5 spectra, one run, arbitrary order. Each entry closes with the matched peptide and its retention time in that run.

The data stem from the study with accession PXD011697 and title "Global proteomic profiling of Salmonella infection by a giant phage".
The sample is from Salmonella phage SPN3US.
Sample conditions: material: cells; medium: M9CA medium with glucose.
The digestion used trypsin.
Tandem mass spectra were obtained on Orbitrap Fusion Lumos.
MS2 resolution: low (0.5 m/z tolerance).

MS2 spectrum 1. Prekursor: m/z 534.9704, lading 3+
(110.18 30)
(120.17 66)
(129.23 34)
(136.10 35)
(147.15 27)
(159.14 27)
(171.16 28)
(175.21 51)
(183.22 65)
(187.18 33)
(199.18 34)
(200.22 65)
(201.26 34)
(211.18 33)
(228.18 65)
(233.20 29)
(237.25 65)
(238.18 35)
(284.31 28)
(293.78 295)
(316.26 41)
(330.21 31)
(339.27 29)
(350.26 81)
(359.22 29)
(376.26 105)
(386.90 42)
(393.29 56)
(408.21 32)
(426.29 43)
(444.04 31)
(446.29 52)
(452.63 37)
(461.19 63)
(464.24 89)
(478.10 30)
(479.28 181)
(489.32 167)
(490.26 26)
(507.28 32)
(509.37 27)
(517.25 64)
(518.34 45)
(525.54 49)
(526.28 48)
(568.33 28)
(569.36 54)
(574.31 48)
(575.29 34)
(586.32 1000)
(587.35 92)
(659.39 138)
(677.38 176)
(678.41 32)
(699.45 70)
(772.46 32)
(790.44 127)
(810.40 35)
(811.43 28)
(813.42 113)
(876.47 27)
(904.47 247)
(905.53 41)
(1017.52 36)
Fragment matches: 175.21 is y1, 376.26 is y3, 489.32 is y4, 586.32 is y5, 293.78 is y5^2, 699.45 is y6, 813.42 is y7, 464.24 is y8^2, 237.25 is b2, 350.26 is b3, 479.28 is b4, 677.38 is b6, 790.44 is b7, 904.47 is b8, 1017.52 is b9, 509.37 is b9^2, 359.22 is y3-17, 568.33 is y5-18, 569.36 is y5-17, 659.39 is b6-18, 772.46 is b7-18, 110.18 is Imm-H, 490.26 is y4 iso1, 587.35 is y5 iso1, 678.41 is b6 iso1, 905.53 is b8 iso1
Leading candidate: VHLEPTINLPLSNR (confident, 99%)
RT: 71.2 min

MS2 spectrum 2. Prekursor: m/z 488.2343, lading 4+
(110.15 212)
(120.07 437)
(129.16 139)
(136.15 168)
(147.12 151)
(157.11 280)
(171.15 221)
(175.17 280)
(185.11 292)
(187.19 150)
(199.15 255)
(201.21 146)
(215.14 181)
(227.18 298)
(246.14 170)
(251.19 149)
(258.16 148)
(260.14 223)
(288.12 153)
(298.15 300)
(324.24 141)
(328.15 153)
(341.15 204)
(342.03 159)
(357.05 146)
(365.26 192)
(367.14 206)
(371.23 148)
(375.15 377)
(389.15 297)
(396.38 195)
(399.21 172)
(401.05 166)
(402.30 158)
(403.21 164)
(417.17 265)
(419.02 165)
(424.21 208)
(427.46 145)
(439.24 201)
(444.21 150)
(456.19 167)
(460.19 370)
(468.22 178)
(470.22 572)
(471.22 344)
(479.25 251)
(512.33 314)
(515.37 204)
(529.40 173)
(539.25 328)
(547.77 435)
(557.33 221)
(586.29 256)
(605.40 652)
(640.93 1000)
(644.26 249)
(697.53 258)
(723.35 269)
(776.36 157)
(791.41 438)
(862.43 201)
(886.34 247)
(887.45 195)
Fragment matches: 175.17 is y1, 439.24 is y3, 586.29 is y4, 723.35 is y5, 886.34 is y6, 512.33 is y7^2, 547.77 is y8^2, 605.40 is y9^2, 640.93 is y10^2, 697.53 is y11^2, 776.36 is y13^2, 199.15 is b2, 328.15 is b3, 399.21 is b4, 557.33 is b6, 157.11 is y1-18, 468.22 is b5-18, 171.15 is a2, 371.23 is b8^2 or a4, 110.15 is Imm-H, 120.07 is Imm-F, 136.15 is Imm-Y
Leading candidate: TPEASALADAHYHFTYR (confident, 99%)
RT: 124.2 min

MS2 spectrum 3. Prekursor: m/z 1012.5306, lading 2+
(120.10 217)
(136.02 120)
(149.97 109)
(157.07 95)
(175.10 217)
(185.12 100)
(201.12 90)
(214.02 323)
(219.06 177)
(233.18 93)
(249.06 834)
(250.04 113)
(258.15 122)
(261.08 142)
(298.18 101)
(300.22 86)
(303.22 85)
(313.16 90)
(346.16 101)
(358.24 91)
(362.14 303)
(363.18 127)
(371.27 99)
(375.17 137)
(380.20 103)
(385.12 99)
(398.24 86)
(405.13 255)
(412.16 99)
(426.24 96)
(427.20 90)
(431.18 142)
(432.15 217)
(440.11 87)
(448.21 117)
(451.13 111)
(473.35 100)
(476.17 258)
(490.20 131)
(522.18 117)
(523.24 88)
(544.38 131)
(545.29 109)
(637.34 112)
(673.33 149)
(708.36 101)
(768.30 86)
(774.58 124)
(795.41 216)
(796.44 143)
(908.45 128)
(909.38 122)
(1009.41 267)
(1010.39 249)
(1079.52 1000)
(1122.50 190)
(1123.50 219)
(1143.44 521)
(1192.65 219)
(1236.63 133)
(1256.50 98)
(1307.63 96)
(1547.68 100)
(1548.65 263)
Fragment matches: 175.10 is y1, 375.17 is y3, 432.15 is y4, 545.29 is y5, 708.36 is y6, 795.41 is y7, 908.45 is y8, 1009.41 is y9, 1122.50 is y10, 1547.68 is y15, 774.58 is y15^2, 249.06 is b2, 362.14 is b3, 476.17 is b4, 157.07 is y1-18, 448.21 is a4, 136.02 is Imm-Y, 796.44 is y7 iso1
Leading candidate: TM[+15.9949]LNPGSALLTLSYLGAER via the M+1 peak (fairly confident, 90%)
RT: 94.7 min

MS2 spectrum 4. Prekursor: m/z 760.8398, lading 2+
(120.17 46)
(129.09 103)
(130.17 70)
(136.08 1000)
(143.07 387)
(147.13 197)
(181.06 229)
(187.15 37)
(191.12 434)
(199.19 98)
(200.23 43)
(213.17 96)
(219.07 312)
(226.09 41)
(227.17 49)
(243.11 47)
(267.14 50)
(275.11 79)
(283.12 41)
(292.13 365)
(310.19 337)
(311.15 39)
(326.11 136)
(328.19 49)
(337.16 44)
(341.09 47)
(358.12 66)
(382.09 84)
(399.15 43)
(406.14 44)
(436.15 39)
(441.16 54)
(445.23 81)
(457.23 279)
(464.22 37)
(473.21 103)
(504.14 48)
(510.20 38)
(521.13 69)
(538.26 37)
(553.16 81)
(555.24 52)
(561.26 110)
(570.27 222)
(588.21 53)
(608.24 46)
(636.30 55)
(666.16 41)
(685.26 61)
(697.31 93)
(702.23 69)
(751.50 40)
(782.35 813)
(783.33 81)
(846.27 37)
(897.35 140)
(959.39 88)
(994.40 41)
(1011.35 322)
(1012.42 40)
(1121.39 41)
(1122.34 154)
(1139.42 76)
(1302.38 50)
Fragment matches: 147.13 is y1, 310.19 is y2, 457.23 is y3, 570.27 is y4, 685.26 is y5, 782.35 is y6, 897.35 is y7, 1011.35 is y8, 1139.42 is y9, 219.07 is b2, 382.09 is b3, 510.20 is b4, 129.09 is y1-18, 292.13 is y2-18, 553.16 is y4-17, 994.40 is y8-17, 1121.39 is y9-18, 561.26 is y9-18^2, 191.12 is a2, 120.17 is Imm-F, 136.08 is Imm-Y, 783.33 is y6 iso1, 1012.42 is y8 iso1
Leading candidate: SMYQNDPDLFYK (confident, 99%)
RT: 57.5 min

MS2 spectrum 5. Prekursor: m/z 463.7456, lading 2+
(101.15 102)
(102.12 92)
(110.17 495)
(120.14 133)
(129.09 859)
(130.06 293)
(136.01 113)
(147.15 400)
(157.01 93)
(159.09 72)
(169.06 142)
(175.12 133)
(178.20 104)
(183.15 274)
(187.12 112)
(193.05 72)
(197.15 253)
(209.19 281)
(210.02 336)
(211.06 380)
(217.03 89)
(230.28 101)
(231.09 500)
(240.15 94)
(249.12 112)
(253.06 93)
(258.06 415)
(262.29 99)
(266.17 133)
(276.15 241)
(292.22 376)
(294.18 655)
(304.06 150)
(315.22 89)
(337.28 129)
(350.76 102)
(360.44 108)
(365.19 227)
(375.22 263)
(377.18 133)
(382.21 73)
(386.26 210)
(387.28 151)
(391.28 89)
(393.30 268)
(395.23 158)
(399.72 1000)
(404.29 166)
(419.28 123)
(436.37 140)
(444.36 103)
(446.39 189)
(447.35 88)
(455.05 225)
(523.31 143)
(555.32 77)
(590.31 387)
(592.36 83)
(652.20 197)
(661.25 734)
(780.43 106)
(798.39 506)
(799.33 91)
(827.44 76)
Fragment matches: 147.15 is y1, 276.15 is y2, 404.29 is y3, 590.31 is y4, 661.25 is y5, 798.39 is y6, 399.72 is y6^2, 266.17 is b2, 337.28 is b3, 523.31 is b4, 780.43 is b6, 129.09 is y1-18, 249.12 is b2-17, 101.15 is a1, 110.17 is Imm-H, 159.09 is Imm-W, 799.33 is y6 iso1
Leading candidate: KHAWQEK (confident, 99%)
RT: 29.3 min